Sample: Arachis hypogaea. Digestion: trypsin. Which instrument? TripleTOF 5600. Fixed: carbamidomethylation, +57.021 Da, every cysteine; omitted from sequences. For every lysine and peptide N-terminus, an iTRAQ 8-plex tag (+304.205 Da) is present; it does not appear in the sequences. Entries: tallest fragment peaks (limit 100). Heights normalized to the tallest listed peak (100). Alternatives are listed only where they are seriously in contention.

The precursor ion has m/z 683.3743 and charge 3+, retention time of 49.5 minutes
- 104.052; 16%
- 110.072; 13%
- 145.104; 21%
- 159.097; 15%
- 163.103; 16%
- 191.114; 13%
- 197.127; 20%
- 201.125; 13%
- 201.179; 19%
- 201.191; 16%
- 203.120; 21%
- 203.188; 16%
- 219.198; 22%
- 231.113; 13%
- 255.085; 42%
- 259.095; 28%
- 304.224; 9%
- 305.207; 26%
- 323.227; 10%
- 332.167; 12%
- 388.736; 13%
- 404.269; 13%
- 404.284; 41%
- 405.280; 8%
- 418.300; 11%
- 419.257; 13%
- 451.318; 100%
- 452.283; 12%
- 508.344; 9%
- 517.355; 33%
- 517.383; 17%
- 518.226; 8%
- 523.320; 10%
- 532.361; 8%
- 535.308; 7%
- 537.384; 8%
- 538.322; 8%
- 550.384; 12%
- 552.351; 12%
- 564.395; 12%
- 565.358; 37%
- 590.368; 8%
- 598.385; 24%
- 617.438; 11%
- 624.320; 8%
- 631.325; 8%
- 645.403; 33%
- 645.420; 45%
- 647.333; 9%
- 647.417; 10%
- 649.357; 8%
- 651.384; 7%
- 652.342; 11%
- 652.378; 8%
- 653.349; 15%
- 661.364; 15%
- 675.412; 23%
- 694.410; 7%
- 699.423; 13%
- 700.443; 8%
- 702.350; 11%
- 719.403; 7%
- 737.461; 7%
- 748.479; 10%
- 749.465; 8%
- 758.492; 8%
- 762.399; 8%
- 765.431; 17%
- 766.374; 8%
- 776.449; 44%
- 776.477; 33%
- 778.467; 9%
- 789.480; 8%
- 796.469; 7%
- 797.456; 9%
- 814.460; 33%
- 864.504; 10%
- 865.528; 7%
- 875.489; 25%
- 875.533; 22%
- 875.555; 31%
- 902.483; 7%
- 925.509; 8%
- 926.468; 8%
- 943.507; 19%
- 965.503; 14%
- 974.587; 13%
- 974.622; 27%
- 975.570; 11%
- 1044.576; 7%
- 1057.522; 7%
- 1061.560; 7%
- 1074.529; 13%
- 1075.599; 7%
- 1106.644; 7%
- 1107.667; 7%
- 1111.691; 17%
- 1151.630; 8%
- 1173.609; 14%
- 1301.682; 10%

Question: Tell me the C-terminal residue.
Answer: Lysine, written K.

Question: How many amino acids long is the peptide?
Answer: 12 residues.

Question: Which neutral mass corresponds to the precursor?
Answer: 2047.101 Da, calculated as (m/z − 1.00728) × 3.

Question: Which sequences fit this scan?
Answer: {"VIQMVVMEDTFK": "99%"}

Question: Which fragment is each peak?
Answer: 451.318 is y1, 645.420 is b3, 404.284 is b1, 776.477 is b4, 814.460 is y4, 598.385 is y2, 875.533 is b5, 943.507 is y5, 104.052 is immonium M, 1173.609 is y7, 974.587 is b6, 699.423 is y3, 1074.529 is y6, 617.438 is a3, 926.468 is y5-NH3, 925.509 is y5-H2O, 1057.522 is y6-NH3

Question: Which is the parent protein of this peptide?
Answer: DUF7963 domain-containing protein (Ahy_B05g074165, A0A444YY68), residues 535 to 546; the same sequence is also encoded elsewhere (other genes: 1).

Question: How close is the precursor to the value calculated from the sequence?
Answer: Computed m/z 683.3842, giving -14.5 ppm error.

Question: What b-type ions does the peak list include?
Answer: b1, b3, b4, b5 and b6.

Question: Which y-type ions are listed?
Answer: y1, y2, y3, y4, y5, y6 and y7.